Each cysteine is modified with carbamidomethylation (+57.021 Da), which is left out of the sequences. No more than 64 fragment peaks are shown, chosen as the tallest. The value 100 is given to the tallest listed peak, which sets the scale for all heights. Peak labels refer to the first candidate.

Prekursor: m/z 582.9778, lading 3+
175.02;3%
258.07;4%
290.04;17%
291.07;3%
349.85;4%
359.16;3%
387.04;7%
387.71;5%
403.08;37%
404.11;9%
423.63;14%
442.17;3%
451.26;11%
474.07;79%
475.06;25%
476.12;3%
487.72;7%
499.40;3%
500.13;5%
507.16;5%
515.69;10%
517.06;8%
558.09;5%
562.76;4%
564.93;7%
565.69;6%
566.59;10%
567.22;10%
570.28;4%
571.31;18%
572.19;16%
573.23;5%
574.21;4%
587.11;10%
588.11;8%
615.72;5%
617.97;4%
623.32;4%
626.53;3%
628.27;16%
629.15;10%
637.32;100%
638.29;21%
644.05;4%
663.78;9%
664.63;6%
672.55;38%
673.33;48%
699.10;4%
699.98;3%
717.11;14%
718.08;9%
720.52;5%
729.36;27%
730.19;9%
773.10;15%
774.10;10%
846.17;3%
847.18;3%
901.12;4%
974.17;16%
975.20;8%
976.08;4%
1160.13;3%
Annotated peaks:
m/z 175.02: y1 +R
m/z 290.04: y2 +D
m/z 403.08: y3 +L
m/z 474.07: y4 +A
m/z 587.11: y5 +L
m/z 773.10: y6 +W
m/z 387.04: y6^2
m/z 901.12: y7 +Q
m/z 451.26: y7^2
m/z 515.69: y8^2 +E
m/z 615.72: y10^2 +TV
m/z 517.06: b4
m/z 617.97: b5 +T
m/z 717.11: b6 +V
m/z 846.17: b7 +E
m/z 423.63: b7^2
m/z 974.17: b8 +Q
m/z 487.72: b8^2
m/z 637.32: b10^2 +WL
m/z 673.33: b11^2 +A
m/z 729.36: b12^2 +L
m/z 500.13: b4-NH3
m/z 699.10: b6-H2O
m/z 628.27: b10-H2O^2
m/z 663.78: b11-H2O^2
m/z 404.11: y3+i
m/z 475.06: y4+i
m/z 718.08: b6+i
m/z 774.10: y6+i
m/z 975.20: b8+i
Proposed peptide: QQLFTVEQWLALDR (confidence 99%)
PTMs: none; Elemental formula: C80H123N21O23; Precursor mass error: +0.9 ppm; Backbone bonds with an ion: 10 of 13; Measured neutral mass: 1745.912 Da; Stretches of unproven order: Q1-F4

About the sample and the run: Cleavage enzyme: trypsin. These are CID spectra. Fragment m/z values are accurate only to about 0.5.